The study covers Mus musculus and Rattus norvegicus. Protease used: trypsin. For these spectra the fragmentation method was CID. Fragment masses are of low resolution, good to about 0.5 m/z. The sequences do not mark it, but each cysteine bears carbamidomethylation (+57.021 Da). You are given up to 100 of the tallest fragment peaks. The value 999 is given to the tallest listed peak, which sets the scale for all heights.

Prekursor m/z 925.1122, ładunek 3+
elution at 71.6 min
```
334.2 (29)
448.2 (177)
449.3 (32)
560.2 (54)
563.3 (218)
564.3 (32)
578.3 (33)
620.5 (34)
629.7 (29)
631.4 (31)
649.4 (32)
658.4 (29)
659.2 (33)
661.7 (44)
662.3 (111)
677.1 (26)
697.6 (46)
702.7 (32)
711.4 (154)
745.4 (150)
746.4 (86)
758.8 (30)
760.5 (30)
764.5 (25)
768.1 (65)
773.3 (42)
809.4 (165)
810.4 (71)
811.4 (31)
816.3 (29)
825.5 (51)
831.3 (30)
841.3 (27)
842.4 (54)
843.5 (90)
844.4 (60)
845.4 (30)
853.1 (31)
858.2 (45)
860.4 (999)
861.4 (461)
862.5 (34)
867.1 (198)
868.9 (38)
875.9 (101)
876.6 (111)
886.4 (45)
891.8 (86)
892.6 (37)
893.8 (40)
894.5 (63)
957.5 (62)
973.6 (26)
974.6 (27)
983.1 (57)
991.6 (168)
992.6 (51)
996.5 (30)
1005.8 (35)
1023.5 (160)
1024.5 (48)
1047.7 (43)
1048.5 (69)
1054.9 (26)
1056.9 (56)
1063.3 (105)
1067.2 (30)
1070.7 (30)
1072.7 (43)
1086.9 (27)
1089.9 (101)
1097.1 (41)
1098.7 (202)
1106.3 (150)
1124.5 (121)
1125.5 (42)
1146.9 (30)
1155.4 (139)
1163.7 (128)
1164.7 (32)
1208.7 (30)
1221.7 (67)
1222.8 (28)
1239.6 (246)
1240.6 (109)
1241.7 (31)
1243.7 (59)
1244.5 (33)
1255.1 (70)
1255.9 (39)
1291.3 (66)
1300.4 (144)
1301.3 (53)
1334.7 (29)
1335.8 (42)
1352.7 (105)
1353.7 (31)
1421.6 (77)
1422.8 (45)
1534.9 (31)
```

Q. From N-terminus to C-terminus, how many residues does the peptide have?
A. Its length is 24 residues.

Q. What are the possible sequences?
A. YTSLLADKVGCNVLDTVDM(+15.99)VDCLR, probability 99%

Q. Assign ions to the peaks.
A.
b3-H2O+	334.2
y3+	448.2
y3+ iso1	449.3
y4+	563.3
y4+ iso1	564.3
b5+	578.3
b6-H2O+	631.4
b6+	649.4
y5+	662.3
b13++	711.4
y6+	809.4
y6+ iso1	810.4
b15++	825.5
b16-H2O++	867.1
b16++	875.9
y15++	891.8
b8+	892.6
b18++	983.1
b9+	991.6
b9+ iso1	992.6
y8+	1023.5
y8+ iso1	1024.5
b10+	1048.5
y18++	1063.3
y19++	1098.7
b20++	1106.3
y9+	1124.5
y9+ iso1	1125.5
y20++	1155.4
b21++	1163.7
b11+	1208.7
y10+	1239.6
y10+ iso1	1240.6
b22++	1243.7
y22++	1255.1
b23++	1300.4
y11-H2O+	1334.7
y11+	1352.7
y11+ iso1	1353.7
b13+	1421.6
b13+ iso1	1422.8
b14+	1534.9

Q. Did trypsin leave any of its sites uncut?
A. 1, after K8.